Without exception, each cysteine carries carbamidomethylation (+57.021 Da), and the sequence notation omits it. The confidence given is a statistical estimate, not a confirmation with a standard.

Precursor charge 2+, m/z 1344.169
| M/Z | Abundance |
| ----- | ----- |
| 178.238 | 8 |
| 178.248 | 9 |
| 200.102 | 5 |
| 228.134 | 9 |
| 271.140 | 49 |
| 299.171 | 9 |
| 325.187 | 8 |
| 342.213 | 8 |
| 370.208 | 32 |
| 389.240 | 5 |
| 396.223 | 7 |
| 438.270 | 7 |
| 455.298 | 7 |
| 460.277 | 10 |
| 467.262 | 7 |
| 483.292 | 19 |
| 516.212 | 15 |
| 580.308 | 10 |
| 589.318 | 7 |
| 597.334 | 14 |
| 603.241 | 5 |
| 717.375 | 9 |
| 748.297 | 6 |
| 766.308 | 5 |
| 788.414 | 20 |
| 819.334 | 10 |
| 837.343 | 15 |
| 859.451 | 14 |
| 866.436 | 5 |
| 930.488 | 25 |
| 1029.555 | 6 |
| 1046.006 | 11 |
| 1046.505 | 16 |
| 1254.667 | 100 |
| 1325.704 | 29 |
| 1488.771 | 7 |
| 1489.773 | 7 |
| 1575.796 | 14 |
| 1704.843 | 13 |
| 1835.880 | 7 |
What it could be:
  AAQVLNPGTMESYAPQVAAAQEALEK	0.99
Molecular formula: C116H187N31O40S; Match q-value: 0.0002; Residues the ladder does not order: A1-Q3, P7-T9, P15-Q16, L24-K26
Peak labels:
1254.67 y(12)
271.14 b(3)
370.21 b(4)
1325.70 y(13)
930.49 y(9)
788.41 y(7)
483.29 b(5)
1046.51 y(20)++ isotope
516.21 int(PGTME)
859.45 y(8)
1575.80 y(15)
597.33 b(6)
1704.84 y(16)
1046.01 y(20)++
580.31 b(6)-NH3
460.28 y(4)
299.17 int(AQV)
717.38 y(6)
228.13 int(QV)
342.21 a(4)
325.19 int(LNP)
1488.77 y(14)
1489.77 y(14) isotope
1835.88 y(17)
467.26 int(PQVAA)
455.30 a(5)
396.22 int(APQV)
589.32 y(5)
1029.56 y(10)
603.24 int(PGTMES)
200.10 int(AQ)
389.24 y(3)

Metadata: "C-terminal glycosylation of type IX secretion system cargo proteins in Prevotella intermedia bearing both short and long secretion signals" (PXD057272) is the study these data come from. Derived from Prevotella intermedia ATCC 25611 = DSM 20706. Experimental condition: strain: ATCC 25611; medium: brain-heart infusion and tryptic soy broth with hemin, vitamin K and cysteine; time: 24 h growth. The proteins underwent trypsin digestion. Fragment spectra were generated by HCD and measured on Orbitrap Fusion Lumos.